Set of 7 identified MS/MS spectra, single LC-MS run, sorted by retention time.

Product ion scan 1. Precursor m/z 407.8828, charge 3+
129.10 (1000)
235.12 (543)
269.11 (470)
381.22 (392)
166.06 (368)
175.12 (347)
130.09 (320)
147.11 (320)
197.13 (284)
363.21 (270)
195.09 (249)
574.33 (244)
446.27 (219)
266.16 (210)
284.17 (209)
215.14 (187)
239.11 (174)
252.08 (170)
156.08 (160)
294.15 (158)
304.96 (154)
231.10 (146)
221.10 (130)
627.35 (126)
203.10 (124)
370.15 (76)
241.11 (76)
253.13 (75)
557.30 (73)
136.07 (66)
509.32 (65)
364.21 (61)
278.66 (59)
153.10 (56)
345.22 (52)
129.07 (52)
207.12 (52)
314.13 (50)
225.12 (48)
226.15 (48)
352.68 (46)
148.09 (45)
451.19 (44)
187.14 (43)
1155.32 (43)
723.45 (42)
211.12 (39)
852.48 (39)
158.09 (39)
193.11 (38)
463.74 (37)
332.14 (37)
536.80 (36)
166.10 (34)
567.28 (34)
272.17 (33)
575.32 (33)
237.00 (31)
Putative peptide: MHTETIKPHK [99%]
PTMs: none; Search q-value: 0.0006; Residues whose order the peaks leave open: M1-H2, T5-I6
Peak labels: y1-H2O = 129.10 | y1-NH3 = 130.09 | y1 = 147.11 | a2 = 241.11 | y2-H2O = 266.16 | b2 = 269.11 | y2 = 284.17 | internal TET-H2O = 314.13 | internal TET = 332.14 | y3-H2O = 363.21 | b3 = 370.15 | y3 = 381.22 | y4 = 509.32 | y9-H2O²⁺ = 536.80 | y6 = 723.45

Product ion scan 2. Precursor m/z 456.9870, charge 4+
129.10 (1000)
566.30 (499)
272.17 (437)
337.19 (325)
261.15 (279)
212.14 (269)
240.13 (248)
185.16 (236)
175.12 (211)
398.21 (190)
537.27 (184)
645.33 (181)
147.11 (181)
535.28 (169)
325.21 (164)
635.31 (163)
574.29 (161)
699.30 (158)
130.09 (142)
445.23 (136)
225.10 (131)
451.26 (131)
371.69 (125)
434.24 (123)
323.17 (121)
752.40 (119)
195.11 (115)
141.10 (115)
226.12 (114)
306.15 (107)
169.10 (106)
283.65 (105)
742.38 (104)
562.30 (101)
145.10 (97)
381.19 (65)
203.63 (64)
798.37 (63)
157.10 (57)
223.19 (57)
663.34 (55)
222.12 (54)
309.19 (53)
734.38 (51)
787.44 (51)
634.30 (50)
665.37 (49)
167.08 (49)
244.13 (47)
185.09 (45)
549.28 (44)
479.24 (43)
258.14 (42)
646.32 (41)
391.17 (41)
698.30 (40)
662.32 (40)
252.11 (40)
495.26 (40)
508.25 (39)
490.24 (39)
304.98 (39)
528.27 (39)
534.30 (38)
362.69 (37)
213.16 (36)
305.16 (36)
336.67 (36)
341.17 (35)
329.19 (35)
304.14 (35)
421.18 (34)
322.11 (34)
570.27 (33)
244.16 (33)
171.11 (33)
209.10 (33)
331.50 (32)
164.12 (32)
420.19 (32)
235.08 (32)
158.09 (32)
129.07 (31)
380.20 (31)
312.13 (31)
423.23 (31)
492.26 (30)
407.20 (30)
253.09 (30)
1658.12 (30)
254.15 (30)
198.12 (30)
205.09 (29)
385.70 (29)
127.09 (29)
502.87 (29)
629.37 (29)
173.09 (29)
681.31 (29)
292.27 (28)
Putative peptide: EKPPQTAPSHSVPAHNK [99%]
PTMs: none; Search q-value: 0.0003; Residues whose order the peaks leave open: E1-K2, P3-A7, P8-S9, P13-A14
Peak labels: y1-H2O = 129.10 | y1-NH3 = 130.09 | y1 = 147.11 | b3-H2O²⁺ = 169.10 | b2-H2O = 240.13 | y2-NH3 = 244.13 | b2 = 258.14 | y2 = 261.15 | y5²⁺ = 283.65 | internal PAH = 306.15 | internal SHS = 312.13 | internal PPQ = 323.17 | b3-H2O = 337.19 | y3-NH3 = 381.19 | y3 = 398.21 | b4-H2O = 434.24 | y8²⁺ = 445.23 | internal KPPQ = 451.26 | internal PPQTA = 495.26 | internal PSHSV = 508.25 | b10-H2O²⁺ = 528.27 | b10²⁺ = 537.27 | y5-NH3 = 549.28 | b5-H2O = 562.30 | y5 = 566.30 | y6 = 665.37 | b7-H2O = 734.38 | b7 = 752.40

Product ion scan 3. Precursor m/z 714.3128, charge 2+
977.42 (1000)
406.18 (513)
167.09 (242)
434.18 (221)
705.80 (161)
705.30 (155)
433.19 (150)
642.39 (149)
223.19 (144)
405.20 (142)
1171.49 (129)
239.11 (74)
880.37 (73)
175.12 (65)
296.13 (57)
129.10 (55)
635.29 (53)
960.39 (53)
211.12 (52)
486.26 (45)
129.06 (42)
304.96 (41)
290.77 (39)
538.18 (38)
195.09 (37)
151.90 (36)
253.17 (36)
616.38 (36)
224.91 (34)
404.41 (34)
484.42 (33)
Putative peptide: QQGHPNMGGSMQR [90%]
PTMs: none; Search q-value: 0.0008; Residues whose order the peaks leave open: G3-H4, N6-M7, G8-Q12
Peak labels: internal GH-CO = 167.09 | y1 = 175.12 | internal GH = 195.09 | b2-H2O = 239.11 | b3-H2O = 296.13 | internal GHPN = 406.18 | b4-H2O = 433.19 | b4-NH3 = 434.18 | y6 = 635.29 | parent-H2O²⁺ = 705.30 | parent-NH3²⁺ = 705.80 | y8 = 880.37 | y9-NH3 = 960.39 | y9 = 977.42 | y11 = 1171.49

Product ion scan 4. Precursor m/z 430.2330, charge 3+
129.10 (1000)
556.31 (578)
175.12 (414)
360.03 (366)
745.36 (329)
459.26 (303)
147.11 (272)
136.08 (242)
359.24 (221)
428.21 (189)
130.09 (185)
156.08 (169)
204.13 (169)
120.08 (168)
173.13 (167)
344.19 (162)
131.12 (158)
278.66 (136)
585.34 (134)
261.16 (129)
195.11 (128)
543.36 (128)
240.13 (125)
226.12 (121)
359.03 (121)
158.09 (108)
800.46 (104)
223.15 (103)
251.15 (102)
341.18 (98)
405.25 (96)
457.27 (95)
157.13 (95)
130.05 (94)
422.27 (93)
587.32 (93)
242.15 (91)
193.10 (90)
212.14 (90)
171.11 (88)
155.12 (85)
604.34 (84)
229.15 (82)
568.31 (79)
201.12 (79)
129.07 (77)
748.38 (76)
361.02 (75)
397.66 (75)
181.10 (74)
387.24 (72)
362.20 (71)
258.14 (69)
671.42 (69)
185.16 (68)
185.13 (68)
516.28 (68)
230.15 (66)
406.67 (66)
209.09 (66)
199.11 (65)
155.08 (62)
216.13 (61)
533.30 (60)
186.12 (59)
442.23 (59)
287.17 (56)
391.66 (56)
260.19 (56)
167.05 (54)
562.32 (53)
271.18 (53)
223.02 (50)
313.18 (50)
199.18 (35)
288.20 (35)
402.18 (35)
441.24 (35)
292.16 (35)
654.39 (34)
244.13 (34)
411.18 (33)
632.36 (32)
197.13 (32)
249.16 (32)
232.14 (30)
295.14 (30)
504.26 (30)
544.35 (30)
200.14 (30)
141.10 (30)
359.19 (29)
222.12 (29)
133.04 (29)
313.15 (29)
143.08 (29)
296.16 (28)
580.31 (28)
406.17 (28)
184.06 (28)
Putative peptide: KYIQAEPPTNK [99%]
PTMs: none; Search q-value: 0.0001; Residues whose order the peaks leave open: K1-Y2
Peak labels: y1-H2O = 129.10 | y1-NH3 = 130.09 | imm Y = 136.08 | y1 = 147.11 | y2-NH3 = 244.13 | y2 = 261.16 | y5²⁺ = 278.66 | b2 = 292.16 | internal PTN-H2O = 295.14 | internal PPT = 296.16 | internal PTN = 313.15 | internal IQA = 313.18 | y3-H2O = 344.19 | y3 = 362.20 | b3-H2O = 387.24 | b3 = 405.25 | y4-H2O = 441.24 | y4-NH3 = 442.23 | y4 = 459.26 | b4-NH3 = 516.28 | b4 = 533.30 | y5 = 556.31 | b5-NH3 = 587.32 | b5 = 604.34
Apparently also in the isolation window: EKTKEQLAALR, 3+, precursor 429.58. Ions: y1 = 175.12 | b2 = 258.14 | y2 = 288.20 | y3 = 359.24 | y5 = 543.36 | y6 = 671.42 | y7 = 800.46

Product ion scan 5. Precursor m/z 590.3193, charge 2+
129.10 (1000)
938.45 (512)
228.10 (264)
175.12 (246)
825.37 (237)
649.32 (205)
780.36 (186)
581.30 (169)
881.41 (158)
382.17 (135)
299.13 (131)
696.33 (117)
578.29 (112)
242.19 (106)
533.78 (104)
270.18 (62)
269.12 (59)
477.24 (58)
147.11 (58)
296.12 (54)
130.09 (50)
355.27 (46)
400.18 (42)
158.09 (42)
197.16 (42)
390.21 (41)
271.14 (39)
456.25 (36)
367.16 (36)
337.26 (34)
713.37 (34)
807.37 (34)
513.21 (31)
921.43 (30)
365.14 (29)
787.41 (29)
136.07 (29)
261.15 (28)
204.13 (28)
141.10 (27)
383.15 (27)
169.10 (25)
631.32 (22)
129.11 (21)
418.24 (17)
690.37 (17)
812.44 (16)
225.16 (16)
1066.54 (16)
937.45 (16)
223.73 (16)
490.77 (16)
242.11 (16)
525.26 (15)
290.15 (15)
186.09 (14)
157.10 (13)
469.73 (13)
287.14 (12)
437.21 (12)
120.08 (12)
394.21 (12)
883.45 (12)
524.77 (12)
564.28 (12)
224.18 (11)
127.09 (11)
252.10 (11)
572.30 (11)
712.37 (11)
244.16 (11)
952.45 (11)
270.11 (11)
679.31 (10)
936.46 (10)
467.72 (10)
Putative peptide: LKLEDYKDR [99%]
PTMs: none; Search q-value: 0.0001; Residues whose order the peaks leave open: none
Peak labels: imm Y = 136.07 | y1-NH3 = 158.09 | y1 = 175.12 | b2-H2O = 224.18 | b2-NH3 = 225.16 | b2 = 242.19 | y2 = 290.15 | b3-H2O = 337.26 | b3 = 355.27 | y3 = 418.24 | y7²⁺ = 469.73 | y8-H2O²⁺ = 524.77 | y8²⁺ = 533.78 | y4-NH3 = 564.28 | y4 = 581.30 | y5-NH3 = 679.31 | y5 = 696.33 | y6-H2O = 807.37 | y6 = 825.37 | y7-NH3 = 921.43 | y7 = 938.45 | y8 = 1066.54

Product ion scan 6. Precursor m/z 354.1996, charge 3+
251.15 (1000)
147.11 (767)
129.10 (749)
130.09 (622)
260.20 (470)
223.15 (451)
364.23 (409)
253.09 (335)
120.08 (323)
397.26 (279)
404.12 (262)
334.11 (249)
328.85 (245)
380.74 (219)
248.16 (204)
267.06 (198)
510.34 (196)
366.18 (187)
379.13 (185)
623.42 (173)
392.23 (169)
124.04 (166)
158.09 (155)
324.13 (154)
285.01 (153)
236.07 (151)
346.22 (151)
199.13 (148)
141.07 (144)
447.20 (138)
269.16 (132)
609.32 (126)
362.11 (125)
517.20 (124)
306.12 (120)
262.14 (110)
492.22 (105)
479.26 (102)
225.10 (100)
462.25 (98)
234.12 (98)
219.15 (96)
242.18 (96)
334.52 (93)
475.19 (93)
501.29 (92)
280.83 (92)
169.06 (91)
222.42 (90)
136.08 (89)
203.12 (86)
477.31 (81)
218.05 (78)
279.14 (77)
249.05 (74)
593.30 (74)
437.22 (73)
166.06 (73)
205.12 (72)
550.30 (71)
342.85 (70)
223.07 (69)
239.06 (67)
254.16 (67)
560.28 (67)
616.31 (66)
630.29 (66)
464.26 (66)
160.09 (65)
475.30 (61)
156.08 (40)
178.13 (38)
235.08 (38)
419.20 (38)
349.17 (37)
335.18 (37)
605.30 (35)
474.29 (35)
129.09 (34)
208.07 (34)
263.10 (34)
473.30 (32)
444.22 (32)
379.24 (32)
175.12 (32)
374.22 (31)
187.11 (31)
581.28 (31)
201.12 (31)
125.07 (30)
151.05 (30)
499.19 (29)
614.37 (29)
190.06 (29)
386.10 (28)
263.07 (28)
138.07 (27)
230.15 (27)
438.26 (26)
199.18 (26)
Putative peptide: NADHLLHLK [99%]
PTMs: none; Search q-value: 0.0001; Residues whose order the peaks leave open: N1-A2
Peak labels: y1-H2O = 129.10 | y1-NH3 = 130.09 | y1 = 147.11 | a2 = 158.09 | b2-NH3 = 169.06 | y3²⁺ = 199.13 | y2-H2O = 242.18 | y6³⁺ = 254.16 | y2 = 260.20 | internal ADH = 324.13 | internal HLL = 364.23 | internal DHL = 366.18 | y3-H2O = 379.24 | y6²⁺ = 380.74 | y3 = 397.26 | internal ADHL = 437.22 | y7²⁺ = 438.26 | internal LLHL = 477.31 | internal DHLL = 479.26 | internal HLLH = 501.29 | y4 = 510.34 | y5 = 623.42

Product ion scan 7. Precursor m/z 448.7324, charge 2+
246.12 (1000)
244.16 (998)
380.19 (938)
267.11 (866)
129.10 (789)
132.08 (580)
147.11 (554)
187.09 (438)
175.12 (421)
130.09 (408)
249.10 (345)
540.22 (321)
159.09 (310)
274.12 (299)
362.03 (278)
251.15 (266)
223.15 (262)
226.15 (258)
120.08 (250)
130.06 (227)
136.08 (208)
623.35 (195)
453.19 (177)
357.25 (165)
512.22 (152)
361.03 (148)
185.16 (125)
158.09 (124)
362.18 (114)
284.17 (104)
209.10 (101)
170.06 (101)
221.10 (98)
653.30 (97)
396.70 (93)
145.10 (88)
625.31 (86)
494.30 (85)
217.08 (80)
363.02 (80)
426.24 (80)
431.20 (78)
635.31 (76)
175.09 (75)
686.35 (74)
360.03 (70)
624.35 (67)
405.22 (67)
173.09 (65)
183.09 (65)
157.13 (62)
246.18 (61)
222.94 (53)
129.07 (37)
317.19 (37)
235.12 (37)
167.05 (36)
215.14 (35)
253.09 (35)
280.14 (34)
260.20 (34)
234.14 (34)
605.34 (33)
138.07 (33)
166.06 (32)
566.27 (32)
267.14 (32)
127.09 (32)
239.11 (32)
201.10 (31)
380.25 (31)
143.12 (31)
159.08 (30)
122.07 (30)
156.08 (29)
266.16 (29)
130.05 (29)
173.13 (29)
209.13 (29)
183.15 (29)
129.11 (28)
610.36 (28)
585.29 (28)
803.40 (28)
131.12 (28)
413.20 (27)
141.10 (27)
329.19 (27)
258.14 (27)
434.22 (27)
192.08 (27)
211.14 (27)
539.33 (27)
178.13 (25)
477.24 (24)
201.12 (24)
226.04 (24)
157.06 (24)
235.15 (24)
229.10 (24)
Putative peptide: SWEHIPK [99%]
PTMs: none; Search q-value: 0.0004; Residues whose order the peaks leave open: none
Peak labels: y1-H2O = 129.10 | y1-NH3 = 130.09 | y1 = 147.11 | imm W = 159.09 | y2-H2O = 226.15 | y2 = 244.16 | a2 = 246.12 | b2 = 274.12 | y3 = 357.25 | internal EHI-H2O = 362.18 | internal EHI = 380.19 | y6-NH3²⁺ = 396.70 | y6²⁺ = 405.22 | internal WEH = 453.19 | y4 = 494.30 | a4 = 512.22 | b4 = 540.22 | internal WEHI = 566.27 | y5-H2O = 605.34 | y5 = 623.35 | a5 = 625.31 | b5 = 653.30

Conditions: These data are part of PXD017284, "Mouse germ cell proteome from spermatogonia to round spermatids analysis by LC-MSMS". The sample was prepared from Mus musculus. For digestion, trypsin was used. These are HCD spectra acquired on Q Exactive HF.